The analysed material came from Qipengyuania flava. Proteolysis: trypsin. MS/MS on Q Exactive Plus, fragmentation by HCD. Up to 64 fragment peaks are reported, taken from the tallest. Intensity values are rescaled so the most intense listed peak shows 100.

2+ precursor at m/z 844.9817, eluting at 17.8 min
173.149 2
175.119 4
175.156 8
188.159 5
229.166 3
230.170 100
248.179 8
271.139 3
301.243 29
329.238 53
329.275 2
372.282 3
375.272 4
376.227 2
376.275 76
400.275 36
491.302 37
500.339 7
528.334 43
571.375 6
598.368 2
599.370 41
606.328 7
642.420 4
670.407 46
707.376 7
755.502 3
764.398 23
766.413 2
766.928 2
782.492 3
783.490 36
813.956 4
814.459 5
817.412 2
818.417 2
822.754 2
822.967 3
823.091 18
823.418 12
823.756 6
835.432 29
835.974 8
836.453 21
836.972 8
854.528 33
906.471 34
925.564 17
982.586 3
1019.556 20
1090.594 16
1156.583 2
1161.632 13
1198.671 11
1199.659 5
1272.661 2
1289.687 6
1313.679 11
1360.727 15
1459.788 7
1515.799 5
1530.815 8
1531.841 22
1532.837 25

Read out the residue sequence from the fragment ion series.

For precursor m/z 844.9817 and charge 2+: neutral mass 1687.949 Da.

y ions in order from the C-terminus, measured from water plus a proton (19.018):
y1 376.275: +357.257 = K(+229.16)
y2 491.302: +115.027 = D
y3 606.328: +115.026 = D
y4 707.376: +101.048 = T
y5 764.398: +57.022 = G
y6 835.432: +71.034 = A
y7 906.471: +71.039 = A
y8 1019.556: +113.085 = L/I
y9 1090.594: +71.038 = A
y10 1161.632: +71.038 = A
y11 1289.687: +128.055 = Q
y12 1360.727: +71.040 = A
What remains between the final y ion and the whole peptide (MH+)? 328.23 = V with the terminal +229.16

b ladder, read from the N-terminal end, beginning with a proton (1.007):
b1 329.238: +328.231 = V with the terminal +229.16
b2 400.275: +71.037 = A
b3 528.334: +128.059 = Q
b4 599.370: +71.036 = A
b5 670.407: +71.037 = A
b6 783.490: +113.083 = L/I
b7 854.528: +71.038 = A
b8 925.564: +71.036 = A
b9 982.586: +57.022 = G
b11 1198.671: +216.085 = a gap that may be D + T, or E + S (this step gives no order)
b12 1313.679: +115.008 = D
Last b ion to whole peptide (MH+, less water): 357.27 = K(+229.16)

Peptide match [TMT6plex]-VAQAALAAGTDDK[TMT6plex]; calc. mass 1687.951 Da. Telling L from I takes more than these masses.

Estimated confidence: 99%
Peak annotations: [(230.170, "intact tag"), (376.275, "y1+"), (329.238, "b1+"), (670.407, "b5+"), (528.334, "b3+"), (599.370, "b4+"), (491.302, "y2+"), (783.490, "b6+"), (400.275, "b2+"), (906.471, "y7+"), (854.528, "b7+"), (301.243, "a1+"), (835.432, "y6+"), (764.398, "y5+"), (1019.556, "y8+"), (925.564, "b8+"), (1090.594, "y9+"), (1360.727, "y12+"), (1161.632, "y10+"), (1313.679, "b12+"), (1198.671, "b11+"), (835.974, "precursor-H2O++"), (606.328, "y3+"), (707.376, "y4+"), (500.339, "a3+"), (1289.687, "y11+"), (571.375, "a4+"), (372.282, "a2+"), (755.502, "a6+"), (271.139, "internal-AQA"), (982.586, "b9+"), (1272.661, "y11-NH3+")]